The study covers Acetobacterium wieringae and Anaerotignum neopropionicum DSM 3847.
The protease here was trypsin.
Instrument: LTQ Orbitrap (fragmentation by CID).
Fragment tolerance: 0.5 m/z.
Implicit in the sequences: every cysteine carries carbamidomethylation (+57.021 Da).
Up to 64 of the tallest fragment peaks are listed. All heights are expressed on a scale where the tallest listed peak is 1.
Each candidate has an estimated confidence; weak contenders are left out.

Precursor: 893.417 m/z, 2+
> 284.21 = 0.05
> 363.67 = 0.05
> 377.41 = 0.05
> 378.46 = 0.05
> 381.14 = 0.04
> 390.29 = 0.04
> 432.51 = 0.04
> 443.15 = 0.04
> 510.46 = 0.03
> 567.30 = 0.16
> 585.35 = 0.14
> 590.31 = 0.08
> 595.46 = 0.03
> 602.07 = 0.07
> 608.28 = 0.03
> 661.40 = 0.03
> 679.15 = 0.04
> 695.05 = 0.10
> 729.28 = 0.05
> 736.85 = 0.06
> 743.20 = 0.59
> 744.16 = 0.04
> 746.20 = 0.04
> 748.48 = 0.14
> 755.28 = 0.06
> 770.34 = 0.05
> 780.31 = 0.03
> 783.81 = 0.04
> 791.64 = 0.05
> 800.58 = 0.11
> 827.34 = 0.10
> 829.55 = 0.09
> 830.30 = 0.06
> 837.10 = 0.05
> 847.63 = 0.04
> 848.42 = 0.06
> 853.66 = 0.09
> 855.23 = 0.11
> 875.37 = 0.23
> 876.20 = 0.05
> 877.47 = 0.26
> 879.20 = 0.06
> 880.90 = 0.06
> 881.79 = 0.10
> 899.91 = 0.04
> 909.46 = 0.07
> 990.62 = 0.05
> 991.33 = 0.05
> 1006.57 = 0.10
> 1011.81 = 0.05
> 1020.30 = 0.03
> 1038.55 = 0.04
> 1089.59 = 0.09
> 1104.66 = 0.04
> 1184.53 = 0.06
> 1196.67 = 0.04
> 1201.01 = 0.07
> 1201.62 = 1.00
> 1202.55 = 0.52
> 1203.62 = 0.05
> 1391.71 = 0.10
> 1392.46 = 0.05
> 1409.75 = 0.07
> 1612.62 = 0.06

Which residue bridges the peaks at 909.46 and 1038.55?
They sit 129.09 apart, and that matches glutamate (E) (residue mass 129.04).

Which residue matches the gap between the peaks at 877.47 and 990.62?
The gap is 113.15, which matches leucine or isoleucine (L/I), residue mass 113.08.

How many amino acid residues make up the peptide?
16 residues long.

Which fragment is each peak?
y5 (590.31) | y6 (661.40) | y7 (748.48) | y8 (877.47) | y9 (990.62) | y10 (1104.66) | y11 (1201.62) | y13++ (743.20) | y14++ (800.58) | b5 (585.35) | b8 (909.46) | b9 (1038.55) | b11 (1196.67) | b13 (1409.75) | y11-NH3 (1184.53) | b3-H2O (284.21) | b4-H2O (381.14) | b5-H2O (567.30) | b13-H2O (1391.71) | y11 M+1 (1202.55)

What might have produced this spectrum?
EGDPWPNIESANVAMR
Confidence in the match: near certain